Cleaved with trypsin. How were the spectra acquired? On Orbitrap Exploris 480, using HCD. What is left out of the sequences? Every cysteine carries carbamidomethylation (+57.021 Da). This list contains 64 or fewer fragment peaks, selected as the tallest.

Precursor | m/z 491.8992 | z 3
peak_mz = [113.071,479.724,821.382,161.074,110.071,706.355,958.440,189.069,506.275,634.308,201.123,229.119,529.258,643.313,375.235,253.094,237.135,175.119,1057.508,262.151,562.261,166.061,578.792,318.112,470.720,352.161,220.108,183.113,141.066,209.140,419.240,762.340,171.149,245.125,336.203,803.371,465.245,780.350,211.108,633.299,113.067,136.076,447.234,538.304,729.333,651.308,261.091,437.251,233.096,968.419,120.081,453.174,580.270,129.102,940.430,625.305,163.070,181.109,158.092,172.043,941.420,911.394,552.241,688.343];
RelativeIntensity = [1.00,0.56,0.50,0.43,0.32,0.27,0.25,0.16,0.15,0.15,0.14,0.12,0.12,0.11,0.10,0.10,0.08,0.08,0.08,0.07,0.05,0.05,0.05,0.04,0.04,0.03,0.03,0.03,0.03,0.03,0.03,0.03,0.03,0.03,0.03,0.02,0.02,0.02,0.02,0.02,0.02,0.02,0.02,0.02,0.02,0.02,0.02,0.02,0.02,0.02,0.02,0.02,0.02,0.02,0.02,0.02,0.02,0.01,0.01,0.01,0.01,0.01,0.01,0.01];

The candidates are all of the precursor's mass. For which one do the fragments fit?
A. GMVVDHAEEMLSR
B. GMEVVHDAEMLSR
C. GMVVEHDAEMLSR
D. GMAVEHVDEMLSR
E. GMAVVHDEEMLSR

B

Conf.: 99%
Assigned peaks: H immonium (110.071) | y1-NH3 (158.092) | a2 (161.074) | y1 (175.119) | int(LS-H2O) (183.113) | b2 (189.069) | int(LS) (201.123) | int(VH-CO) (209.140) | int(EV-H2O) (211.108) | int(EV) (229.119) | int(ME-CO) (233.096) | int(VH) (237.135) | y2-NH3 (245.125) | int(HD) (253.094) | int(ME) (261.091) | y2 (262.151) | b3 (318.112) | int(VVH) (336.203) | int(VHD) (352.161) | y3 (375.235) | int(HDAE) (453.174) | int(EVVH) (465.245) | y8-H2O(2+) (470.720) | y8(2+) (479.724) | y4 (506.275) | y9(2+) (529.258) | y10(2+) (578.792) | y11-H2O(2+) (634.308) | y11(2+) (643.313) | y6-H2O (688.343) | y6 (706.355) | y7-H2O (803.371) | y7 (821.382) | y8-H2O (940.430) | y8-NH3 (941.420) | y8 (958.440) | b9 (968.419) | y9 (1057.508)